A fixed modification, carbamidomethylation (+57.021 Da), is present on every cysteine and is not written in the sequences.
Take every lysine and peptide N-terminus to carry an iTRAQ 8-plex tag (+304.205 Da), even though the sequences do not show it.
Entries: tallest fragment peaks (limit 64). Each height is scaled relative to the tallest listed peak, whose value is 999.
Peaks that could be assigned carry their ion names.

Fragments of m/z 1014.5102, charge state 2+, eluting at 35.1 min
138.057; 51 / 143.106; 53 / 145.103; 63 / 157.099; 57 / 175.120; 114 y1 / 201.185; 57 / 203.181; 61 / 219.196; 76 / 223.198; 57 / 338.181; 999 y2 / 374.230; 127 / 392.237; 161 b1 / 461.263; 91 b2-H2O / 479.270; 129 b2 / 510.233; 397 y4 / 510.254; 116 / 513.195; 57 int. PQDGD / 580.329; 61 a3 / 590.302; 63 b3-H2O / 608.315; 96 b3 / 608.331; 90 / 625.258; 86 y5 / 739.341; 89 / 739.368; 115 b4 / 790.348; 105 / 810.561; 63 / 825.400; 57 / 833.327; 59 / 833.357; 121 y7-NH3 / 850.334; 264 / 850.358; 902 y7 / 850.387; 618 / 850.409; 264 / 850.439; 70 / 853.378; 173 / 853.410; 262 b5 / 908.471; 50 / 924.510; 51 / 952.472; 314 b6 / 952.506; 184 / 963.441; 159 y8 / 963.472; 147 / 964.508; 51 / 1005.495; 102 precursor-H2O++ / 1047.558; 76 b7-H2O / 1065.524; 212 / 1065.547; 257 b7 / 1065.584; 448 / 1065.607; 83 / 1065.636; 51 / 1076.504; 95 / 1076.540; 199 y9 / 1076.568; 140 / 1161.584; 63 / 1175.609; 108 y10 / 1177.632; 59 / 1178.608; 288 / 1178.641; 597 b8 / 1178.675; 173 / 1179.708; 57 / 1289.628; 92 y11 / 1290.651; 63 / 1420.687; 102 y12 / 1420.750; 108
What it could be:
1) SSEMNVLIPQDGDYR	high, 99%
Modifications: only the fixed ones; Calculated mass: 2026.9937 Da; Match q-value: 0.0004; Protein match: Adenylyl cyclase-associated protein (CAP2, A0ABI7YY55); Position in protein: 553-567; Protein's organism: Felis catus; Order not shown by the fragments: P9-Q10, G12-D13

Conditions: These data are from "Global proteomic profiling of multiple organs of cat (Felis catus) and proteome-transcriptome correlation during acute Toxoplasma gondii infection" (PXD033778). The sample originates from Felis catus. Sample details: time: 7 days post-infection. The digest was prepared with trypsin. What were the spectra measured on? TripleTOF 5600.